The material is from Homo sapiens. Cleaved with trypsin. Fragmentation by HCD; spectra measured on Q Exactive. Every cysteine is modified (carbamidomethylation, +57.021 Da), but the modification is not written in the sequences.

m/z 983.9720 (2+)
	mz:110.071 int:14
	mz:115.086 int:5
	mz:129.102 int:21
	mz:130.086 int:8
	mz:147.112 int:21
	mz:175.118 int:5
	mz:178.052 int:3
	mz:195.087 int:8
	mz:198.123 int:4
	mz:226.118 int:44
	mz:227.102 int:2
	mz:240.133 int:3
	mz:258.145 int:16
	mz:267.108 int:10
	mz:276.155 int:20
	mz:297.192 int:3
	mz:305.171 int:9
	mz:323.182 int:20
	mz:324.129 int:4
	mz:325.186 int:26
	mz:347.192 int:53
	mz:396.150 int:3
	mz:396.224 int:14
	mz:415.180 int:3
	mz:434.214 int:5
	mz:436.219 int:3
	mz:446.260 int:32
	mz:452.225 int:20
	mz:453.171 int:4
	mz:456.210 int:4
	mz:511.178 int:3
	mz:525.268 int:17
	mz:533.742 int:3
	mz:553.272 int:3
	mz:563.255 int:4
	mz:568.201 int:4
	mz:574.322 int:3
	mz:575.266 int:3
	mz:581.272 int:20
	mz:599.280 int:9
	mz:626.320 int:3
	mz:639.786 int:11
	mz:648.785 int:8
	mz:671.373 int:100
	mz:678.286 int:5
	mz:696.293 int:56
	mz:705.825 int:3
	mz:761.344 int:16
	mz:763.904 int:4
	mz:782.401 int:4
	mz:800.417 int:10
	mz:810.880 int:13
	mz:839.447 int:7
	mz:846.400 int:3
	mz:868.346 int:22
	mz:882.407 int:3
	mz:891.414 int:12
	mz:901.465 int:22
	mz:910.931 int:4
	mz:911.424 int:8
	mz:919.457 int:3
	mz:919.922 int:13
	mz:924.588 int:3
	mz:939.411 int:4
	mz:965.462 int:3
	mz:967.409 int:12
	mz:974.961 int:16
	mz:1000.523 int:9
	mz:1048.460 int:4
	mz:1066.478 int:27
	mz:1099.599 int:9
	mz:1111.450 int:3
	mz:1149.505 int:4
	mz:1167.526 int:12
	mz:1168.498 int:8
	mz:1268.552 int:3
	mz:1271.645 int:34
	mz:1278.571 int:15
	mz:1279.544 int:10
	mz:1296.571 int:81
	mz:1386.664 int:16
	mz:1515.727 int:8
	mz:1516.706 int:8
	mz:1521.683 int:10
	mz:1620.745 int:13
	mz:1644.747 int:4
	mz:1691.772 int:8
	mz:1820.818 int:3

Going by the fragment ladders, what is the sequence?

At charge 2+, a precursor m/z of 983.9720 gives a neutral mass of 1965.929 Da.

With water plus a proton (19.018) as the starting point, the y ladder from the C-terminus reads:
y1 147.112: +128.094 = K
y2 276.155: +129.043 = E
y3 347.192: +71.037 = A
y4 446.260: +99.068 = V
y5 574.322: +128.062 = Q
y6 671.373: +97.051 = P
y7 800.417: +129.044 = E
y8 901.465: +101.048 = T
y9 1000.523: +99.058 = V
y10 1099.599: +99.076 = V
y12 1271.645: +172.046 = a gap consistent with D + G
y13 1386.664: +115.019 = tentatively D
y15 1644.747: +258.083 = tentatively E + E
Gap from the last y ion to MH+: 322.19 = a stretch that the mass alone does not identify

b series read N-terminus first; origin at a proton (1.007):
b? 323.182: +322.175 = a stretch that the mass alone does not identify
b? 452.225: +129.043 = E
b? 581.272: +129.047 = E
b? 696.293: +115.021 = tentatively D
b? 868.346: +172.053 = a gap consistent with D + G
b? 967.409: +99.063 = V
b? 1066.478: +99.069 = V
b? 1167.526: +101.048 = T
b? 1296.571: +129.045 = E
b? 1521.683: +225.112 = a gap consistent with P + Q
b? 1620.745: +99.062 = V
b? 1691.772: +71.027 = A
b? 1820.818: +129.046 = E
Subtracting water and the last b ion from MH+: 128.11 = K

Combined: [322.175]EE[115.021][172.053]VVTEPQVAEK. These steps give only the mass of each gap.

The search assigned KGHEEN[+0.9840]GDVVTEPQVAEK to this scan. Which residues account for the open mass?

The gap of 322.175 is KGH, calculated 322.175.
The gap of 115.021 is N[+0.9840], calculated 115.027.
The gap of 172.053 is GD, calculated 172.048.
Its calculated mass is 1965.928 Da, and the precursor gives 1965.929.

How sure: 0.99
Peak identities:
ion	m/z
Imm-H	110.071
y1-H2O	129.102
y1-NH3	130.086
y1	147.112
internal GH	195.087
internal PQ-CO	198.123
internal PQ	226.118
internal EP	227.102
y2-H2O	258.145
internal HE	267.108
y2	276.155
b3-H2O	305.171
b3	323.182
internal GHE	324.129
internal PQV	325.186
y3	347.192
internal HEE	396.150
internal PQVA	396.224
b4-H2O	434.214
y4	446.260
b4	452.225
internal GHEE	453.171
internal TEPQ	456.210
internal HEEN[+0.9840]	511.178
internal PQVAE	525.268
b10++	533.742
a5	553.272
b5-H2O	563.255
y5	574.322
b11-H2O++	575.266
b5	581.272
b12-H2O++	639.786
b12++	648.785
y6	671.373
b6-H2O	678.286
b6	696.293
b14++	761.344
y7-H2O	782.401
y7	800.417
b15++	810.880
b16++	846.400
b8	868.346
y16-H2O++	882.407
y16++	891.414
y8	901.465
y17++	919.922
a9	939.411
b9	967.409
precursor-H2O++	974.961
y9	1000.523
b10-H2O	1048.460
b10	1066.478
y10	1099.599
b11-H2O	1149.505
b11	1167.526
y12	1271.645
b12-H2O	1278.571
b12-NH3	1279.544
b12	1296.571
y13	1386.664
y14	1515.727
b14	1521.683
b15	1620.745
y15	1644.747
b16	1691.772
b17	1820.818